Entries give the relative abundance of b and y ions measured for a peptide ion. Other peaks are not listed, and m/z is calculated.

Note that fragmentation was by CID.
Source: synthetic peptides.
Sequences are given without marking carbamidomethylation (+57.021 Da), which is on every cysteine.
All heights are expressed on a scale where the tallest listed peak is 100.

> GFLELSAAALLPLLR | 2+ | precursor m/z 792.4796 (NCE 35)
* 288.2030 -> 5 y2
* 398.2762 -> 3 y7 2+
* 401.2871 -> 4 y3
* 433.7947 -> 3 y8 2+
* 447.2238 -> 5 b4
* 469.3133 -> 4 y9 2+
* 498.3398 -> 100 y4
* 560.3079 -> 8 b5
* 569.3713 -> 1 y11 2+
* 611.4239 -> 61 y5
* 647.3399 -> 9 b6
* 718.3770 -> 21 b7
* 724.5080 -> 23 y6
* 763.9689 -> 23 y14 2+
* 860.4512 -> 19 b9
* 866.5822 -> 17 y8
* 937.6193 -> 12 y9
* 973.5353 -> 33 b10
* 1024.6514 -> 8 y10
* 1086.6194 -> 73 b11
* 1137.7354 -> 2 y11
* 1296.7562 -> 1 b13
* 1409.8402 -> 5 b14

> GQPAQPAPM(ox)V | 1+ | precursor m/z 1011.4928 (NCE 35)
* 283.1401 -> 1 b3
* 354.1772 -> 3 b4
* 362.1744 -> 37 y3
* 433.2115 -> 2 y4
* 482.2358 -> 3 b5
* 530.2643 -> 80 y5
* 579.2885 -> 2 b6
* 650.3256 -> 36 b7
* 658.3229 -> 8 y6
* 729.3600 -> 1 y7
* 747.3784 -> 1 b8
* 826.4128 -> 100 y8
* 894.4138 -> 6 b9
* 954.4713 -> 1 y9

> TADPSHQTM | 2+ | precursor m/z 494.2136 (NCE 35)
* 150.0583 -> 5 y1
* 173.0921 -> 33 b2
* 251.1060 -> 6 y2
* 288.1190 -> 58 b3
* 302.1314 -> 1 y5 2+
* 305.1350 -> 1 b6 2+
* 350.6578 -> 7 y6 2+
* 369.1643 -> 1 b7 2+
* 379.1646 -> 3 y3
* 385.1718 -> 2 b4
* 408.1713 -> 33 y7 2+
* 419.6881 -> 40 b8 2+
* 443.6898 -> 4 y8 2+
* 472.2038 -> 6 b5
* 516.2235 -> 3 y4
* 603.2555 -> 3 y5
* 609.2627 -> 4 b6
* 700.3083 -> 100 y6
* 737.3213 -> 8 b7
* 815.3352 -> 93 y7
* 838.3690 -> 24 b8
* 886.3723 -> 1 y8

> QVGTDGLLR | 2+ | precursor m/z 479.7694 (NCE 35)
* 175.1190 -> 29 y1
* 228.1343 -> 12 b2
* 285.1557 -> 4 b3
* 287.1714 -> 32 y5 2+
* 288.2030 -> 66 y2
* 337.6952 -> 2 y6 2+
* 366.2060 -> 19 y7 2+
* 386.2034 -> 19 b4
* 401.2871 -> 10 y3
* 458.3085 -> 76 y4
* 558.2518 -> 1 b6
* 573.3355 -> 100 y5
* 671.3359 -> 2 b7
* 674.3832 -> 38 y6
* 731.4046 -> 74 y7
* 784.4199 -> 2 b8
* 830.4730 -> 5 y8

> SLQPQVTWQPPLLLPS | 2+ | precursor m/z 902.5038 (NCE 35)
* 316.1867 -> 4 y3
* 329.1819 -> 2 b3
* 426.2347 -> 1 b4
* 429.2708 -> 4 y4
* 542.3548 -> 8 y5
* 554.2933 -> 3 b5
* 639.4076 -> 3 y6
* 653.3617 -> 52 b6
* 736.4603 -> 100 y7
* 754.4094 -> 22 b7
* 864.5189 -> 26 y8
* 940.4887 -> 16 b8
* 1050.5983 -> 13 y9
* 1068.5472 -> 84 b9
* 1151.6459 -> 71 y10
* 1165.6000 -> 5 b10
* 1250.7144 -> 1 y11
* 1262.6528 -> 1 b11
* 1378.7729 -> 1 y12
* 1475.8257 -> 9 y13
* 1488.8209 -> 8 b13
* 1601.9050 -> 33 b14
* 1603.8843 -> 3 y14

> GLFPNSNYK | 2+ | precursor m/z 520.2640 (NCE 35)
* 171.1128 -> 3 b2
* 310.1761 -> 1 y2
* 313.1506 -> 1 y5 2+
* 318.1812 -> 28 b3
* 361.6770 -> 9 y6 2+
* 415.2340 -> 1 b4
* 424.2191 -> 1 y3
* 435.2112 -> 95 y7 2+
* 491.7533 -> 1 y8 2+
* 511.2511 -> 10 y4
* 529.2769 -> 1 b5
* 616.3090 -> 1 b6
* 625.2940 -> 2 y5
* 722.3468 -> 100 y6
* 730.3519 -> 1 b7
* 869.4152 -> 17 y7
* 893.4152 -> 2 b8

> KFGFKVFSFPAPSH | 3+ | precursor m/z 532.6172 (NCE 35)
* 156.0768 -> 2 y1
* 167.0997 -> 1 b3 2+
* 206.1030 -> 1 y4 2+
* 243.1088 -> 1 y2
* 254.6293 -> 14 y5 2+
* 276.1707 -> 2 b2
* 328.1635 -> 4 y6 2+
* 333.1921 -> 1 b3
* 340.1616 -> 18 y3
* 354.2156 -> 1 b6 2+
* 411.1987 -> 4 y4
* 427.7498 -> 6 b7 2+
* 445.2138 -> 1 y8 2+
* 471.2658 -> 3 b8 2+
* 480.2605 -> 8 b4
* 494.7480 -> 1 y9 2+
* 508.2514 -> 48 y5
* 544.8000 -> 7 b9 2+
* 558.7955 -> 2 y10 2+
* 593.3264 -> 1 b10 2+
* 608.3555 -> 3 b5
* 628.8450 -> 6 b11 2+
* 632.3297 -> 1 y11 2+
* 655.3198 -> 6 y6
* 660.8404 -> 20 y12 2+
* 677.3713 -> 2 b12 2+
* 707.4239 -> 4 b6
* 720.8873 -> 15 b13 2+
* 734.3746 -> 100 y13 2+
* 742.3519 -> 7 y7
* 854.4923 -> 4 b7
* 889.4203 -> 5 y8
* 941.5244 -> 2 b8
* 988.4887 -> 2 y9
* 1088.5928 -> 6 b9
* 1116.5836 -> 1 y10
* 1185.6455 -> 1 b10
* 1256.6826 -> 1 b11
* 1263.6521 -> 1 y11
* 1353.7354 -> 1 b12

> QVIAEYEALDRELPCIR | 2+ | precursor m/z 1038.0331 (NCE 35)
* 341.2183 -> 1 b3
* 412.2554 -> 1 b4
* 448.2337 -> 1 y3
* 541.2980 -> 3 b5
* 545.2864 -> 23 y4
* 586.3162 -> 2 y9 2+
* 621.8348 -> 25 y10 2+
* 658.3705 -> 38 y5
* 686.3561 -> 6 y11 2+
* 704.3614 -> 5 b6
* 709.3515 -> 3 b12 2+
* 765.8936 -> 1 b13 2+
* 767.8878 -> 39 y12 2+
* 787.4131 -> 22 y6
* 814.4199 -> 2 b14 2+
* 832.4091 -> 5 y13 2+
* 833.4039 -> 6 b7
* 867.9276 -> 5 y14 2+
* 894.4352 -> 4 b15 2+
* 904.4411 -> 10 b8
* 924.4697 -> 10 y15 2+
* 943.5142 -> 100 y7
* 1017.5251 -> 18 b9
* 1058.5411 -> 4 y8
* 1132.5521 -> 12 b10
* 1171.6252 -> 2 y9
* 1242.6624 -> 8 y10
* 1288.6532 -> 6 b11
* 1371.7050 -> 2 y11
* 1417.6958 -> 21 b12
* 1530.7799 -> 29 b13
* 1534.7682 -> 3 y12
* 1627.8326 -> 2 b14
* 1663.8108 -> 1 y13
* 1734.8479 -> 1 y14
* 1787.8633 -> 2 b15
* 1847.9320 -> 1 y15
* 1900.9473 -> 15 b16